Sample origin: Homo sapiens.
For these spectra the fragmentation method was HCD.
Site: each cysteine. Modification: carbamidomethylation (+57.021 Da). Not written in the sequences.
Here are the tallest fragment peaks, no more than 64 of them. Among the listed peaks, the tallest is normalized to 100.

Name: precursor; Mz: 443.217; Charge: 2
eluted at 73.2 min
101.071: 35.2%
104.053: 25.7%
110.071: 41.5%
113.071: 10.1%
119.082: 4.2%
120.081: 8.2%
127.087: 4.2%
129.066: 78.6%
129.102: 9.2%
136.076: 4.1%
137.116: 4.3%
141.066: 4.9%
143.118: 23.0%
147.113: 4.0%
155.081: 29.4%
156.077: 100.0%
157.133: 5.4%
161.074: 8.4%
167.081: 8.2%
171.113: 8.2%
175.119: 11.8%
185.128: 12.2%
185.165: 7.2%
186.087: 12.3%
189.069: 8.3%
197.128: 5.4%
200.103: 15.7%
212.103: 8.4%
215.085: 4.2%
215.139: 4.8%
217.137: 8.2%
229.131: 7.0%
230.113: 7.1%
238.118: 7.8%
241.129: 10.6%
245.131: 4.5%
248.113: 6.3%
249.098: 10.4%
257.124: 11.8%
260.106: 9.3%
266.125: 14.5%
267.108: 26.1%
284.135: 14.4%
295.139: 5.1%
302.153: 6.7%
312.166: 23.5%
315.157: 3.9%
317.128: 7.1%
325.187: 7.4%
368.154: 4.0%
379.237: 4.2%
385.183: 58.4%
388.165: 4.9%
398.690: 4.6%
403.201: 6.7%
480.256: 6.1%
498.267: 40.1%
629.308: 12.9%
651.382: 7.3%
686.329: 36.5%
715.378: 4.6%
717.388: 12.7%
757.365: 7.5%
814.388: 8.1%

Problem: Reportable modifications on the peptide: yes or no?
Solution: Negative.

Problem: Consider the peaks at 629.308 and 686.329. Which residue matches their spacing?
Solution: Peak-to-peak difference 57.021; matches glycine (G), residue mass 57.021.

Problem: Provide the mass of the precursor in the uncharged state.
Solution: Take the m/z, subtract 1.00728, multiply what remains by 2, and you get 884.419 Da.

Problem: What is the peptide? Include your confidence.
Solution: AGAGMITQH
Match probability: 0.99

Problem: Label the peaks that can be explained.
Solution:
ion	m/z
y1	156.077
b2	129.066
y3	385.183
immonium H	110.071
y4	498.267
y6	686.329
a2	101.071
y2-NH3	267.108
immonium M	104.053
b3	200.103
y2-H2O	266.125
y2	284.135
y5	629.308
GAG internal	186.087
b4	257.124
AGM internal	260.106
GM-CO internal	161.074
TQ-H2O internal	212.103
GM internal	189.069
MI-CO internal	217.137
y8	814.388
y7	757.365
TQ internal	230.113
GAGM internal	317.128
a4	229.131
GMIT internal	403.201
GMI internal	302.153
y4-H2O	480.256
IT-H2O internal	197.128
b5	388.165
IT internal	215.139
y8-H2O(2+)	398.690
MI internal	245.131
y3-NH3	368.154
y5(2+)	315.157

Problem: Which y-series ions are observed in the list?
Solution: y1, y2, y3, y4, y5, y6, y7 and y8.